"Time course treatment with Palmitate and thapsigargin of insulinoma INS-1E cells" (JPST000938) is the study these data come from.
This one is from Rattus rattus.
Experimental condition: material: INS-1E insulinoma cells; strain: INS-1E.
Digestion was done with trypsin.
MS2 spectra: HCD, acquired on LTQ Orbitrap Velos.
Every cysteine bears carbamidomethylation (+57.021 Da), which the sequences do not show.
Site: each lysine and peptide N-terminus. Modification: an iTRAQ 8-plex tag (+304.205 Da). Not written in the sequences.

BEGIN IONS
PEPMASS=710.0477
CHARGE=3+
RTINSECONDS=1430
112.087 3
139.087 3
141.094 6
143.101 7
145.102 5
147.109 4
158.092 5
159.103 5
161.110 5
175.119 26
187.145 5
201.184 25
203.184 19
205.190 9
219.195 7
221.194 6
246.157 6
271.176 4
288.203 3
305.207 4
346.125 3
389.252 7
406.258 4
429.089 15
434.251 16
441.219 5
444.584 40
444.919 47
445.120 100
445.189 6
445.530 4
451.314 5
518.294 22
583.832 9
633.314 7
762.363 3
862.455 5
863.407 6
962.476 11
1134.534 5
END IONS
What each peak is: 175.12 y1 +R, 288.20 y2 +I, 389.25 y3 +T, 518.29 y4 +E, 633.31 y5 +D, 762.36 y6 +E, 863.41 y7 +T, 962.48 y8 +V, 1134.53 y10 +GD, 434.25 b1 +E, 583.83 b5²⁺, 158.09 y1-NH3, 271.18 y2-NH3, 406.26 a1, 346.13 int TED, 445.19 int DVTE, 112.09 immonium R-NH3, 305.21 whole tag
Putative peptide: EKQGDVTEDETIR [0.99]
Molecular formula: C75[13C]14H150N24[15N]2O33
Precursor error: -2.6 ppm
Bonds covered: 10 of 12
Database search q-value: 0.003
Protein match: Vacuolar protein-sorting-associated protein 36 (Vps36, P0C0A2)
Residues: 204-216
Neutral mass: 2127.121 Da
Stretches of unproven order: K2-Q3, G4-D5